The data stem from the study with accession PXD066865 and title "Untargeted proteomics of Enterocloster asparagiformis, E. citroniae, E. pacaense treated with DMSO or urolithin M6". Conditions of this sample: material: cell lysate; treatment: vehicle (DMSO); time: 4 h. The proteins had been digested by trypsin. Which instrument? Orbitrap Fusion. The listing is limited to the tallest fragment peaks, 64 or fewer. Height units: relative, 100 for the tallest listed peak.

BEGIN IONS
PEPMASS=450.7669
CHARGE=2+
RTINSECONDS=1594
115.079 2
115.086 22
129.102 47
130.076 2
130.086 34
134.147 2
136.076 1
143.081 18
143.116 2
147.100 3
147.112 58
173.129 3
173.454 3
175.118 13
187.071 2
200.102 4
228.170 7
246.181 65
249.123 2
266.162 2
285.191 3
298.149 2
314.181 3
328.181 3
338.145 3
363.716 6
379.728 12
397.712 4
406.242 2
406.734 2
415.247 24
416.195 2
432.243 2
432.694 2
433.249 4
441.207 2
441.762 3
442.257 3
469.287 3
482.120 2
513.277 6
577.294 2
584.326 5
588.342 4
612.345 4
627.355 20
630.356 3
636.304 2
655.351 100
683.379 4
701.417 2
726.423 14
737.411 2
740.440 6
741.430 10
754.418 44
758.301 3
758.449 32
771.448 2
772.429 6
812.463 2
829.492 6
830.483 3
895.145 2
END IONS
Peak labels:
147.11 → y1+ +K
246.18 → y2+ +V
432.24 → y4+ +GE
588.34 → y5+ +R
758.45 → y7+ +GI
379.73 → y7++
829.49 → y8+ +A
415.25 → y8++
143.08 → b2+ +AA
200.10 → b3+ +G
469.29 → b5+ +IR
655.35 → b7+ +GE
328.18 → b7++
754.42 → b8+ +V
129.10 → y1-H2O+
130.09 → y1-NH3+
228.17 → y2-H2O+
740.44 → y7-H2O+
741.43 → y7-NH3+
812.46 → y8-NH3+
406.24 → y8-H2O++
406.73 → y8-NH3++
115.09 → a2+
627.36 → a7+
726.42 → a8+
441.76 → parent-H2O++
442.26 → parent-NH3++
187.07 → internal GE
Best hit: AAGIRGEVK
Confidence: near certain
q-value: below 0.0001 | Taxon: [Clostridium] asparagiforme | Precursor neutral mass: 899.519 Da | Order taken from the database: G6-E7